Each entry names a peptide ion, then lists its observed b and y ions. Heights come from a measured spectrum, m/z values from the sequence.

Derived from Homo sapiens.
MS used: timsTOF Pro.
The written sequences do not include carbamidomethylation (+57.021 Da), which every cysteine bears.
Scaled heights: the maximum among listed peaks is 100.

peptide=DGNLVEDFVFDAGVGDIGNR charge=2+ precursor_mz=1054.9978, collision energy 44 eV
287.099	48	b3
289.162	35	y2
346.183	9	y3
400.183	86	b4
459.267	39	y4
499.251	40	b5
574.294	39	y5
628.294	23	b6
631.316	100	y6
730.384	35	y7
743.321	41	b7
787.406	42	y8
858.443	35	y9
890.389	42	b8
973.470	13	y10
989.457	19	b9
1120.538	81	y11
1219.607	19	y12
1322.590	23	b12
1481.702	58	y14
1610.745	19	y15

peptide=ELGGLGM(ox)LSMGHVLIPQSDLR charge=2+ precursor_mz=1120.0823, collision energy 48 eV
288.203	71	y2
357.177	28	b4
674.318	36	b7
715.373	100	y6
828.457	81	y7
941.541	20	y8
1524.791	9	b15

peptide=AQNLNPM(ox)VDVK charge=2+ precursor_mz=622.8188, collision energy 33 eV
200.103	67	b2
246.181	32	y2
314.146	85	b3
361.208	55	y3
427.230	23	b4
460.277	61	y4
541.273	61	b5
607.312	43	y5
638.326	42	b6
704.365	100	y6
818.408	61	y7
931.492	14	y8
999.456	32	b9
1045.535	31	y9
1098.525	8	b10
1173.593	72	y10

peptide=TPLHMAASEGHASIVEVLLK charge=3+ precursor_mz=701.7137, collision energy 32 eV
260.197	7	y2
312.192	40	b3
373.281	45	y3
449.251	29	b4
472.349	9	y4
486.310	37	y9++
498.234	40	b10++
554.840	100	y10++
566.764	16	b11++
580.291	36	b5
583.351	35	y11++
601.392	35	y5
602.282	55	b12++
645.798	89	b13++
651.328	62	b6
700.460	46	y6
702.340	54	b14++
722.365	32	b7
751.875	43	b15++
762.425	18	y15++
809.397	55	b8
813.544	49	y7
816.396	74	b16++
827.945	62	y16++
865.930	51	b17++
896.475	60	y17++
900.576	37	y8
922.472	63	b18++
938.440	24	b9
953.017	48	y18++
971.614	35	y9
995.461	52	b10
1290.590	31	b13
1654.883	18	y16

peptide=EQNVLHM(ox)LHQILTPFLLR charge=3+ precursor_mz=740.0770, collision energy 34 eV
258.108	12	b2
288.203	19	y2
323.208	26	y5++
372.151	100	b3
401.287	29	y3
471.220	38	b4
548.355	13	y4
550.845	41	y9++
559.774	71	b9++
584.304	59	b5
619.374	49	y10++
623.804	38	b10++
645.408	77	y5
675.916	30	y11++
680.346	81	b11++
721.363	31	b6
736.888	33	b12++
746.456	62	y6
749.434	27	y12++
787.411	52	b13++
817.964	47	y13++
859.540	54	y7
868.398	19	b7
874.506	40	y14++
924.040	33	y15++
972.624	48	y8
981.061	89	y16++
981.482	6	b8
1100.683	25	y9
1118.541	11	b9
1237.742	19	y10

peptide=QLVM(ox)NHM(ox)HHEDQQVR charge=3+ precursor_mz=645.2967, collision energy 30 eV
402.246	83	y3
456.220	85	y7++
524.750	87	y8++
530.305	51	y4
598.267	100	y9++
645.279	82	b10++
645.331	83	y5
666.797	54	y10++
723.818	92	y11++
766.822	83	b12++
774.374	71	y6
797.336	86	y12++
846.870	92	y13++
911.433	38	y7
1048.492	51	y8

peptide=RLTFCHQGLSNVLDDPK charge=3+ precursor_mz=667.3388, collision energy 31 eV
244.166	75	y2
359.193	61	y3
371.240	41	b3
408.203	54	b6++
472.232	63	b7++
474.219	63	y4
500.743	89	b8++
518.309	21	b4
557.285	46	b9++
587.304	28	y5
593.309	60	y11++
600.801	77	b10++
657.822	68	b11++
661.839	57	y12++
678.339	57	b5
686.372	47	y6
707.356	67	b12++
741.854	67	y13++
763.898	61	b13++
800.415	46	y7
815.388	100	y14++
815.398	89	b6
821.412	65	b14++
878.925	93	b15++
887.447	48	y8
922.454	11	y16++
927.452	77	b16++
943.457	49	b7
1000.531	28	y9
1057.552	68	y10
1113.562	43	b9
1185.611	51	y11

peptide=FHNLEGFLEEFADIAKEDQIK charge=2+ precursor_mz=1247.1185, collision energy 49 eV
388.255	100	y3
399.178	84	b3
632.325	73	y5
641.304	94	b5
698.326	41	b6
831.457	16	y7
845.394	77	b7
958.478	46	b8
1059.568	53	y9
1087.521	12	b9

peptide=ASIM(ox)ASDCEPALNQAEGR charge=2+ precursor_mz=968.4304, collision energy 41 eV
232.140	62	y2
272.160	47	b3
361.183	44	y3
419.196	56	b4
432.220	50	y4
490.233	9	b5
560.279	100	y5
577.265	42	b6
674.322	49	y6
692.292	39	b7
787.406	40	y7
955.496	23	y9
981.365	56	b9
1084.538	19	y10
1359.596	38	y12
1446.628	19	y13

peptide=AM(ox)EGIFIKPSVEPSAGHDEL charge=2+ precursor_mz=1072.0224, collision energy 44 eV
348.122	62	b3
376.171	96	y3
405.144	37	b4
513.230	90	y4
518.228	80	b5
570.252	37	y5
641.289	89	y6
665.296	76	b6
778.380	51	b7
825.374	100	y8
906.475	46	b8
954.416	15	y9
1140.517	41	y11
1237.570	46	y12
1365.664	15	y13

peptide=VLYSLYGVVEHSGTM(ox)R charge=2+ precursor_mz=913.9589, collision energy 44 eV
213.160	50	b2
376.223	84	b3
463.255	77	b4
480.223	61	y4
567.255	53	y5
576.339	43	b5
704.314	86	y6
796.424	100	b7
833.357	57	y7
932.425	93	y8
1031.494	15	y9
1088.515	88	y10
1251.579	39	y11
1347.694	42	b12
1364.663	34	y12

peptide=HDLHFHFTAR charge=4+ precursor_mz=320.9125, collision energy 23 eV
246.156	93	y2
252.122	96	b4++
253.093	90	b2
316.169	66	y5++
347.204	78	y3
366.177	71	b3
394.185	35	b6++
458.233	18	y7++
494.272	100	y4
503.236	37	b4
631.331	36	y5
650.305	10	b5
778.399	11	y6